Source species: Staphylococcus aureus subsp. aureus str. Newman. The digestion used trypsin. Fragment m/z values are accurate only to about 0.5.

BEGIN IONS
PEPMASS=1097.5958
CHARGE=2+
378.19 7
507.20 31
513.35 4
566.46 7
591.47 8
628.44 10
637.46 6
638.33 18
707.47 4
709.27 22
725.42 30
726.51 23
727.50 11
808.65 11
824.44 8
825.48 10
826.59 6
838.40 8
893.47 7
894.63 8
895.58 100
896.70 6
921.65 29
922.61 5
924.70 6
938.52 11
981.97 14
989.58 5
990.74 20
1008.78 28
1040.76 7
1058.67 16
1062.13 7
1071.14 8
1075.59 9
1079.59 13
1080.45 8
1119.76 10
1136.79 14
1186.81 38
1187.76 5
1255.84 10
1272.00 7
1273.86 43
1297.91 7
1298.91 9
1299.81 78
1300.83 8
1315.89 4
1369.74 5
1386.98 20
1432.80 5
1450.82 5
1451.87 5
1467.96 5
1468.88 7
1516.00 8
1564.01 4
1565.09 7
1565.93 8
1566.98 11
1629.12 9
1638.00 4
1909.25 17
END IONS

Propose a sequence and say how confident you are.
TLHDVLELHQIPGIAGVDTR(+10) - secure, 99%

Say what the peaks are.
628.44 is y6, 895.58 is y9, 1008.78 is y10, 1136.79 is y11, 1273.86 is y12, 637.46 is y12++, 1386.98 is y13, 1516.00 is y14, 1629.12 is y15, 566.46 is b5, 808.65 is b7, 921.65 is b8, 1058.67 is b9, 1186.81 is b10, 1299.81 is b11, 1566.98 is b14, 1638.00 is b15, 1909.25 is b18, 1119.76 is y11-NH3, 1255.84 is y12-H2O, 981.97 is y18-H2O++, 1040.76 is b9-H2O, 990.74 is y10-H2O or y18++, 896.70 is y9 isotope, 922.61 is b8 isotope, 1187.76 is b10 isotope, 1300.83 is b11 isotope

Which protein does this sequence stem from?
Carbamoyl phosphate synthase small chain (carA, P63729), residues 97 to 116.

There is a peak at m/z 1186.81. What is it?
m/z 1186.81, ion b10, the first 10 residues (TLHDVLELHQ), charge 1+.

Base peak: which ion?
Ion: y9. m/z: 895.58. Corresponds to the last 9 residues (PGIAGVDTR), charge 1+.

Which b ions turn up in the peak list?
b5, b7, b8, b9, b10, b11, b14, b15 and b18.